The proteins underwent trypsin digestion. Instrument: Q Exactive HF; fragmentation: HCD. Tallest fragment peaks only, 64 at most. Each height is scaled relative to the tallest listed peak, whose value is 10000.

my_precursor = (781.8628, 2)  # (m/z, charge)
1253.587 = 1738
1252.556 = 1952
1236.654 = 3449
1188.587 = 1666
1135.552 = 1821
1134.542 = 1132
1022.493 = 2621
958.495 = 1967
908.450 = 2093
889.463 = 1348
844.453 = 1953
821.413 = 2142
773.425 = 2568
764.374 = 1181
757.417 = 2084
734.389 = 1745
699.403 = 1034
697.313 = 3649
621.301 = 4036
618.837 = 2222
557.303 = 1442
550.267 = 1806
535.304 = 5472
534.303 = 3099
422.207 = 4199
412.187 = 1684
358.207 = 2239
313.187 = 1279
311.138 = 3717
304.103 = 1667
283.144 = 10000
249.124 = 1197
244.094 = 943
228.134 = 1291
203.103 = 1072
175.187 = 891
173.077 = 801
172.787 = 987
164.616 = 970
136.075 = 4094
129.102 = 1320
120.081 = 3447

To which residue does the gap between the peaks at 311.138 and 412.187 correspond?
Measured gap 101.049 versus residue mass 101.048: a match to threonine (T).

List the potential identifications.
#1 YFTENSSIAQGAM[Oxidation]K (very high)

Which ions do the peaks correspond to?
422.207 = y(4); 550.267 = y(5); 621.301 = y(6); 734.389 = y(7); 821.413 = y(8); 908.450 = y(9); 1022.493 = y(10); 311.138 = b(2); 412.187 = b(3); 129.102 = y(1)-H2O; 358.207 = y(4)-CH4SO; 557.303 = y(6)-CH4SO; 757.417 = y(8)-CH4SO; 844.453 = y(9)-CH4SO; 958.495 = y(10)-CH4SO; 1188.587 = y(12)-CH4SO; 1252.556 = b(12)-NH3; 283.144 = a(2); 244.094 = EN internal; 249.124 = FT internal; 313.187 = IAQ internal; 120.081 = immonium F; 136.075 = immonium Y